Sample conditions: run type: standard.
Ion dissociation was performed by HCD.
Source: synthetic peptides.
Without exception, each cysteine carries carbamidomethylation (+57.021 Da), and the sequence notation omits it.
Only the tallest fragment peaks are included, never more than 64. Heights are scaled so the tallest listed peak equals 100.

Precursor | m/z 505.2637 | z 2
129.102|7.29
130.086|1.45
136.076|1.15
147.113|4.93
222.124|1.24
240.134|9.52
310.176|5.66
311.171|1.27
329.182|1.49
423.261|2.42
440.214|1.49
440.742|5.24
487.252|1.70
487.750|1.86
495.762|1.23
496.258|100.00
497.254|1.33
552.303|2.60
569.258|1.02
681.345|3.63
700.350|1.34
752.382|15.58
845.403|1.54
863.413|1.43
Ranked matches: {"EKAEEIYK": "almost certain, 99%"}
Elemental formula: C45H72N10O16
Monoisotopic mass: 1008.5128 Da
Precursor error: +0.1 ppm
Intensity explained: 96%
Bonds covered: 7 of 7
Measured neutral mass: 1008.513 Da
Residues the ladder does not order: none
Ions assigned: y1-H2O at 129.102 | y1-NH3 at 130.086 | Imm-Y at 136.076 | y1 at 147.113 | b2-H2O at 240.134 | y2 at 310.176 | b3-H2O at 311.171 | b3 at 329.182 | y3 at 423.261 | b4-H2O at 440.214 | y7 2+ at 440.742 | p-H2O 2+ at 496.258 | y4 at 552.303 | b5-H2O at 569.258 | y5 at 681.345 | b6 at 700.350 | y6 at 752.382 | b7-H2O at 845.403 | b7 at 863.413